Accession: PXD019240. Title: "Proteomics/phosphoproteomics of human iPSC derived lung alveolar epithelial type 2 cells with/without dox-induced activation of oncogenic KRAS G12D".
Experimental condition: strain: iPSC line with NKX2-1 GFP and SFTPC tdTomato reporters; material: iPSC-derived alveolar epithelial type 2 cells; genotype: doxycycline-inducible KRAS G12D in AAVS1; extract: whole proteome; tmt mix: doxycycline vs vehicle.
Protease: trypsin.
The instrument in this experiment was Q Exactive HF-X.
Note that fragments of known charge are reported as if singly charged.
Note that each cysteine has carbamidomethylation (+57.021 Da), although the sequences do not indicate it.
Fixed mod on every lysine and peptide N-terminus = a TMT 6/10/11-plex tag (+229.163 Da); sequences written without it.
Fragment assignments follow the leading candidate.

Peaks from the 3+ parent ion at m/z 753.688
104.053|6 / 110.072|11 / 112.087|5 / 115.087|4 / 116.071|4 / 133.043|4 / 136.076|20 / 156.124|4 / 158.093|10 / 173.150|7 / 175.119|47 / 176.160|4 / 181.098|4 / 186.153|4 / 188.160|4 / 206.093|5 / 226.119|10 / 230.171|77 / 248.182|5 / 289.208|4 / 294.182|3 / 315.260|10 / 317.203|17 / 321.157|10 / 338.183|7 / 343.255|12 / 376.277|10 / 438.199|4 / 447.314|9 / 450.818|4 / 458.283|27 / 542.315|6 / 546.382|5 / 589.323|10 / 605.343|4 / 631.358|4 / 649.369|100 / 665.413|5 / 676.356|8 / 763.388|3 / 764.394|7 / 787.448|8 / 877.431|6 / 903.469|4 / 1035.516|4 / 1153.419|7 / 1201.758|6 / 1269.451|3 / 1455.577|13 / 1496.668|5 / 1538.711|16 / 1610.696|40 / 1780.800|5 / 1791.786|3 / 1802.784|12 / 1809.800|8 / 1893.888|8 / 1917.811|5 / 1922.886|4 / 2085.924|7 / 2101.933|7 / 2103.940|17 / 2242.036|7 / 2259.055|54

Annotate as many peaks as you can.
175.12 -> y(1); 338.18 -> y(2); 649.37 -> y(5); 764.39 -> y(6); 1496.67 -> y(12); 343.26 -> b(1); 458.28 -> b(2); 589.32 -> b(3); 676.36 -> b(4); 763.39 -> b(5); 877.43 -> b(6); 1610.70 -> b(12); 158.09 -> y(1)-NH3; 321.16 -> y(2)-NH3; 631.36 -> y(5)-H2O; 903.47 -> y(7)-NH3; 1791.79 -> b(14)-NH3; 315.26 -> a(1); 2259.06 -> parent; 104.05 -> imm. M; 112.09 -> imm. R-NH3; 133.04 -> imm. C(cam); 136.08 -> imm. Y; 230.17 -> cleaved tag

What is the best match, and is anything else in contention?
IDMSSNNGCMRDPTLYR - near certain

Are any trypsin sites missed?
The enzyme failed to cut after R11, giving a count of 1.

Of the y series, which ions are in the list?
y1, y2, y5, y6 and y12.

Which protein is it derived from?
Bifunctional glutamate/proline--tRNA ligase (EPRS1, P07814), residues 342 to 358.